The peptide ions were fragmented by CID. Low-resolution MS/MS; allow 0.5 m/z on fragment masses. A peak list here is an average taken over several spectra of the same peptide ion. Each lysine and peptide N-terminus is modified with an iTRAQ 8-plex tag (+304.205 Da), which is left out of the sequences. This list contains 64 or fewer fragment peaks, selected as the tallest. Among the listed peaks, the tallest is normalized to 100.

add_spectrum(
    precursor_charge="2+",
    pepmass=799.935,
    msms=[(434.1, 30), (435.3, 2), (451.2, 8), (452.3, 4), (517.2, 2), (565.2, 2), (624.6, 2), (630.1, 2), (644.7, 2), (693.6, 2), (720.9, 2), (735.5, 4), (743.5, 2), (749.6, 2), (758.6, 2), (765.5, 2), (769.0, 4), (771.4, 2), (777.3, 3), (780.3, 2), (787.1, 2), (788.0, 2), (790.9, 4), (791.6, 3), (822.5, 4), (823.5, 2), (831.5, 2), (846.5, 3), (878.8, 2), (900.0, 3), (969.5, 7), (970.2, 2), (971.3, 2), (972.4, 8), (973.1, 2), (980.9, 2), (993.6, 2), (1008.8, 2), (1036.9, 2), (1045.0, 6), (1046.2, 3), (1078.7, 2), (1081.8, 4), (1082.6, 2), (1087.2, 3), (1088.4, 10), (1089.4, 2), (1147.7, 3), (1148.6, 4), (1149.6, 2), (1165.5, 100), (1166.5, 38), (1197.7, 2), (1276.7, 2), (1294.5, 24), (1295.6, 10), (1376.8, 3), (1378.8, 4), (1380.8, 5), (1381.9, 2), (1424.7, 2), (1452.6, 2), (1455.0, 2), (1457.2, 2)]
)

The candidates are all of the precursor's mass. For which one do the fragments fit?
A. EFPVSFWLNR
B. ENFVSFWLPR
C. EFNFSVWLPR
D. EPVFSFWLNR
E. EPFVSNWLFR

Chosen: D (EPVFSFWLNR). Matches (b and y ions) = 7 for A, 4 for B, 4 for C, 9 for D and 7 for E.

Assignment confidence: high
Peak labels: 735.5 (y5); 822.5 (y6 +S); 969.5 (y7 +F); 1165.5 (y9 +PV); 434.1 (b1 +E); 630.1 (b3 +PV); 777.3 (b4 +F); 1424.7 (b9); 1148.6 (y9-NH3); 846.5 (b5-H2O); 790.9 (prec-H2O++); 435.3 (b1 M+1); 823.5 (y6 M+1); 1149.6 (y9-NH3 M+1); 1166.5 (y9 M+1)